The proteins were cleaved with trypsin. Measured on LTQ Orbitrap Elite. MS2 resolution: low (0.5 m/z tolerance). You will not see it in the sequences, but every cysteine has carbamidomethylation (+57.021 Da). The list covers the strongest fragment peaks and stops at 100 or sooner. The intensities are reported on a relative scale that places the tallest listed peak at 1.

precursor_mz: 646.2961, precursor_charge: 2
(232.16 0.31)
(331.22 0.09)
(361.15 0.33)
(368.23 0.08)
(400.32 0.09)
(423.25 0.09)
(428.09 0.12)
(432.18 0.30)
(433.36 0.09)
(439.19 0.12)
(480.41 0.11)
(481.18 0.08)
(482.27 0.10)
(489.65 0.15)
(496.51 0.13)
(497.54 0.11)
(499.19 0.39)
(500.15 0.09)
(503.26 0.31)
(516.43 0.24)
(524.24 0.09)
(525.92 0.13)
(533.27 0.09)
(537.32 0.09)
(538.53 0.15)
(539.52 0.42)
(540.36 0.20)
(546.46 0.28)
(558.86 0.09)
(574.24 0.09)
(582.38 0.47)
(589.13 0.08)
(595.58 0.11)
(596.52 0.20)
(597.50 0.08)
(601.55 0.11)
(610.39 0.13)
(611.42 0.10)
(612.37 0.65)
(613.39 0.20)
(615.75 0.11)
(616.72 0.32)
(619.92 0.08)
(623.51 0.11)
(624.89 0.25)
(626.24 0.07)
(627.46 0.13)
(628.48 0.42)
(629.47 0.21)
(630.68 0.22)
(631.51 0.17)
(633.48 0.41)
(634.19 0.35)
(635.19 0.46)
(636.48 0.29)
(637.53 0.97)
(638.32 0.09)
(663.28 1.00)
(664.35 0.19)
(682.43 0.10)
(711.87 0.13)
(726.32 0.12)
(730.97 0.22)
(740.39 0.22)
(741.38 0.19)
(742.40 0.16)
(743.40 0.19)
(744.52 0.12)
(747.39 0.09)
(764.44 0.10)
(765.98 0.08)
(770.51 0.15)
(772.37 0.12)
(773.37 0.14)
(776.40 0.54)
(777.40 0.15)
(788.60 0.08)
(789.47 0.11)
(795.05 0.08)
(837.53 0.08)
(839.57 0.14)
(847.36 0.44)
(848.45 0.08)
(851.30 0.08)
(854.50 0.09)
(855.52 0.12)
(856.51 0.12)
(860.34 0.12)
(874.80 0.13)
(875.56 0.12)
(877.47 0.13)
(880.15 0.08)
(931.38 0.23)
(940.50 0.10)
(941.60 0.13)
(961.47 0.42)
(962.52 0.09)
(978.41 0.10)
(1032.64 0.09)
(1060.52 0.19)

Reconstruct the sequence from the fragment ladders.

The neutral mass of the precursor (m/z 646.2961, 2+) is 1290.578 Da.

The y-ion series, read from the C-terminus, with a start of 19.018 (water plus a proton):
y? 361.15: +342.13 = a gap that may be R + W (this step gives no order)
y? 432.18: +71.03 = A
y? 503.26: +71.08 = A
y? 663.28: +160.02 = C(+57.02)
y? 776.40: +113.12 = L/I
y? 847.36: +70.96 = A
y? 961.47: +114.11 = N
y? 1032.64: +71.17 = A
Gap between the last y ion and the whole peptide (MH+): 258.94 = a gap that may be C(+57.02) + V, or K/Q + M (this step gives no order)

Series: b; read from: N-terminus; start: a proton (1.007):
b? 331.22: +330.21 = residues left unassigned
b? 860.34: +529.12 = residues left unassigned
b? 931.38: +71.04 = A
b? 1060.52: +129.14 = E
The gap from the last b ion to the whole peptide (MH+, less water) is 213.05, which corresponds to a gap that may be G + R, or N + V (this step gives no order)

Putting the steps together: [gap 258.94]ANALCAAE[gap 213.05]. This is not a full sequence. I and L are not distinguished.

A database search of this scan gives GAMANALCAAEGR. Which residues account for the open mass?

The gap of 258.94 is GAM, calculated 259.099.
The gap of 213.05 is GR, calculated 213.123.
Total: 1290.581 Da calculated, 1290.578 Da from the precursor.

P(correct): 99%
Fragment assignments:
- 232.16: y2 or a3
- 331.22: b4
- 361.15: y3
- 428.09: b5-NH3
- 432.18: y4
- 433.36: y4 M+1
- 499.19: b6-NH3
- 500.15: b6-NH3 M+1
- 503.26: y5
- 582.38: y11^2
- 637.53: prec-H2O^2
- 663.28: y6
- 664.35: y6 M+1
- 776.40: y7
- 777.40: y7 M+1
- 847.36: y8
- 848.45: y8 M+1
- 860.34: b9
- 931.38: b10
- 961.47: y9
- 962.52: y9 M+1
- 1032.64: y10
- 1060.52: b11